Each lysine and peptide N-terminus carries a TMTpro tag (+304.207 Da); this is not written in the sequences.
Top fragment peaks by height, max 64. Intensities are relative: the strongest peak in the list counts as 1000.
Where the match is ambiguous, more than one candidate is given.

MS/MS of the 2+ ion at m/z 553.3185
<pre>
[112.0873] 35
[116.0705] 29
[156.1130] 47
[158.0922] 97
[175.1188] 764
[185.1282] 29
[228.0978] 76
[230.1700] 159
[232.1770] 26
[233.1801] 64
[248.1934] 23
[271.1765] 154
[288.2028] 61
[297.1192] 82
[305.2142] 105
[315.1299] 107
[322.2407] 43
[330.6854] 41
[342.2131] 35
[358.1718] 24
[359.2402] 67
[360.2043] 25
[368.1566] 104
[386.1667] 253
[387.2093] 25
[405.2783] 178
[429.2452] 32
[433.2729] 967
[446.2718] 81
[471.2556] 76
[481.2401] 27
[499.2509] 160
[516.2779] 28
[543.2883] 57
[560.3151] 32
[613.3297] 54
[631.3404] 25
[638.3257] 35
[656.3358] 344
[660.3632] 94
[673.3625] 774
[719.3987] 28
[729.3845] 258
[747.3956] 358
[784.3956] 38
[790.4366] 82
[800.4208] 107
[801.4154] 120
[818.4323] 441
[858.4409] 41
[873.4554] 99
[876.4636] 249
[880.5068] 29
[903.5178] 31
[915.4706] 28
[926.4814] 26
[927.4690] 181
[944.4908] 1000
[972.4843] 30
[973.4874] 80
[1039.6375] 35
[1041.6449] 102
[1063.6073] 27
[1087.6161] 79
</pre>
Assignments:
mz,ion
175.1188,y1 +R
288.2028,y2 +I
359.2402,y3 +A
446.2718,y4 +S
560.3151,y5 +N
673.3625,y6 +P(+15.99)
433.2729,b1 +Q
660.3632,b3 +P(+15.99)N
747.3956,b4 +S
818.4323,b5 +A
158.0922,y1-NH3
271.1765,y2-NH3
342.2131,y3-NH3
429.2452,y4-NH3
543.2883,y5-NH3
656.3358,y6-NH3
729.3845,b4-H2O
800.4208,b5-H2O
405.2783,a1
719.3987,a4
790.4366,a5
185.1282,internal AI
228.0978,internal P(+15.99)N
297.1192,internal P(+15.99)NS-H2O
315.1299,internal P(+15.99)NS
386.1667,internal P(+15.99)NSA
499.2509,internal P(+15.99)NSAI
112.0873,R-NH3 immonium
305.2142,tag ion
Candidate peptides:
1. QP(+15.99)NSAIR (0.90)
Modifications: oxidation on P2; Molecular formula: C40[13C]7H81N13[15N]2O15; Precursor mass error: +1.1 ppm; Matched intensity: 66%; From protein: Small ribosomal subunit protein uS12 (Rps23, P62267); Organism: Mus musculus; Measured neutral mass: 1104.622 Da

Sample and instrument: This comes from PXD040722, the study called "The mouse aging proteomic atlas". Sample: Mus musculus. Sample details: strain: C57BL/6J; genotype: wild type; mixed in run: ages 6, 15, 24 and 30 months. Peptides were produced with trypsin as the protease. Mass spectrometer: Orbitrap Fusion Lumos.